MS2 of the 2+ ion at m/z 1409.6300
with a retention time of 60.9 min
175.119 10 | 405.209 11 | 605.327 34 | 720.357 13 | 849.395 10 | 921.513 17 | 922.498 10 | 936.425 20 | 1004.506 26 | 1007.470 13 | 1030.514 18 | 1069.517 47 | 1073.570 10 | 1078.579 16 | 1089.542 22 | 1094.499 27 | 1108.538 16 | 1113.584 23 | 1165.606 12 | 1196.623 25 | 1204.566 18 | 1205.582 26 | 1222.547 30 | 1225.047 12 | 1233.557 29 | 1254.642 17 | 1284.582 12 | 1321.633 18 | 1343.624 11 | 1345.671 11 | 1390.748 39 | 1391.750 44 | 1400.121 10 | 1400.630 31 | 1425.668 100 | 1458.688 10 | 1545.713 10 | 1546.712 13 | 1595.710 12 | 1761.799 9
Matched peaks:
ion	m/z
y1 +R	175.119
y3 +TE	405.209
y5 +TV	605.327
y6 +D	720.357
y7 +E	849.395
y8 +S	936.425
y9 +A	1007.470
y10 +S	1094.499
y11 +Q	1222.547
y12 +V	1321.633
y13 +H	1458.688
y14 +S	1545.713
y16 +SE	1761.799
y23++	1233.557
b15	1595.710
y11-H2O	1204.566
y23-NH3++	1225.047
precursor-H2O++	1400.121
precursor-NH3++	1400.630
y14 iso1	1546.712
Interpretation: YSTPTYTGGQSESHVQSASEDTVTER via the M+1 peak
Confidence: fairly high, 90%
Modified residues: none
Explained intensity: 41%
From protein: tRNA (guanine(27)-N(2))-dimethyltransferase (TRMT1L, Q7Z2T5)
Position in protein: 691-716
Species: Homo sapiens
Order not fixed by the main ion series: Y1-T3, P4-Q10, S11-E12, T22-V23, T24-E25

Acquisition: Origin (species): Homo sapiens. Experimental condition: run type: fraction series; strain: HEK293; material: cells; dose: 250 µg peptide; fraction: 03. The protease here was trypsin. The spectra were recorded with HCD fragmentation.